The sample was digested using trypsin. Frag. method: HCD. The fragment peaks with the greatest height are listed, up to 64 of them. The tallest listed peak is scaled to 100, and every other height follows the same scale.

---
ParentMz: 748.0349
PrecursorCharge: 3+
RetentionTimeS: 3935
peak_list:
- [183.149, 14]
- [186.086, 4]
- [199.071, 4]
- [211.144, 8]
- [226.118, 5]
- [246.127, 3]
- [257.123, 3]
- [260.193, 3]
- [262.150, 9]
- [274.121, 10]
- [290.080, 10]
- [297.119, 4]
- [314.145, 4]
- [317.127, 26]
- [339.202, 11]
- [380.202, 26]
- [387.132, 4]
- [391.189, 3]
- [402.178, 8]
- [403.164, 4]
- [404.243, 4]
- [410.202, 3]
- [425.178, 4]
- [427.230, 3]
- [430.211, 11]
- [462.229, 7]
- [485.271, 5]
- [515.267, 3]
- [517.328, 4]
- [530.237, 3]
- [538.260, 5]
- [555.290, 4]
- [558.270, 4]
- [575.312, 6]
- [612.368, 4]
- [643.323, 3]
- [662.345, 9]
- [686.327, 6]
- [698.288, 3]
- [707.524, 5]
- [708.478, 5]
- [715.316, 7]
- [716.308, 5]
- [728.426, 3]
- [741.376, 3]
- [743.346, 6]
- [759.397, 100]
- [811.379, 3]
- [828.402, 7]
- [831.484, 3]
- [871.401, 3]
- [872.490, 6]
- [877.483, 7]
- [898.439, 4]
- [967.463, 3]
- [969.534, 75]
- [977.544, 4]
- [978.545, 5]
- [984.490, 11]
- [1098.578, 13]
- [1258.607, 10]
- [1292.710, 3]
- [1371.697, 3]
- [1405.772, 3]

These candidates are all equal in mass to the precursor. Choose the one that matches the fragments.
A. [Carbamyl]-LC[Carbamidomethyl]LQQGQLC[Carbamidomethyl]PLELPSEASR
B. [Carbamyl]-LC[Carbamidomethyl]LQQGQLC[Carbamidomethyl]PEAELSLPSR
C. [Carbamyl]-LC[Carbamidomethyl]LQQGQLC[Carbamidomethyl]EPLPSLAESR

Choice C ([Carbamyl]-LC[Carbamidomethyl]LQQGQLC[Carbamidomethyl]EPLPSLAESR).

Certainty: 99%
Identified fragments: 262.150 y_2+, 391.189 y_3+, 462.229 y_4+, 575.312 y_5+, 662.345 y_6+, 759.397 y_7+, 380.202 y_7++, 872.490 y_8+, 969.534 y_9+, 485.271 y_9++, 1098.578 y_10+, 1258.607 y_11+, 1371.697 y_12+, 317.127 b_2+, 430.211 b_3+, 558.270 b_4+, 686.327 b_5+, 743.346 b_6+, 871.401 b_7+, 984.490 b_8+, 898.439 y_16-NH3++, 967.463 b_8-NH3+, 183.149 internal PL-CO, 186.086 internal QG, 211.144 internal PL, 246.127 internal C[Carbamidomethyl]L-CO, 257.123 internal QQ, 274.121 internal C[Carbamidomethyl]L, 290.080 internal C[Carbamidomethyl]E, 314.145 internal QQG, 387.132 internal C[Carbamidomethyl]EP, 402.178 internal C[Carbamidomethyl]LQ, 403.164 internal LC[Carbamidomethyl]E, 427.230 internal LQQG, 530.237 internal C[Carbamidomethyl]LQQ